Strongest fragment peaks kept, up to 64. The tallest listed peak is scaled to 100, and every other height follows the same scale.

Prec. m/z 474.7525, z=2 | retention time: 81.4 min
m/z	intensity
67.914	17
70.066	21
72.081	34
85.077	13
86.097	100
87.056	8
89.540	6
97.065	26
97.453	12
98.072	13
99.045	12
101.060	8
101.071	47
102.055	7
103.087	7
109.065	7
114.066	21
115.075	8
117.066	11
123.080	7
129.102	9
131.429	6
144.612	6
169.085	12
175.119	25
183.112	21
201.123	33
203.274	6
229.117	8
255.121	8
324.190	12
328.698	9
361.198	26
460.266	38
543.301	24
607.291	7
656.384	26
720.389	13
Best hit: EVLM(+15.99)VWR, probability 99%
Chemical formula: C43H69N11O11S
Calculated monoisotopic mass: 947.4899 Da
Matched intensity: 51%
Protein's organism: Chlamydomonas reinhardtii
Measured neutral mass: 947.490 Da
Annotated peaks:
ion	m/z
imm V	72.081
imm L/I	86.097
a1	102.055
y1	175.119
a2	201.123
b2	229.117
b3-H2O	324.190
y2	361.198
y3	460.266
y4-CH4SO	543.301
y5-CH4SO	656.384
y5	720.389

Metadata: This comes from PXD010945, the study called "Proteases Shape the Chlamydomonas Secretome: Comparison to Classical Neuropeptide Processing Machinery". The material is from Chlamydomonas reinhardtii. Experimental condition: material: soluble secretome of mating gametes; extract: SDS-PAGE gel slice, tryptic digest. Proteins were cut into peptides with trypsin. The mass spectrometer was Orbitrap Fusion.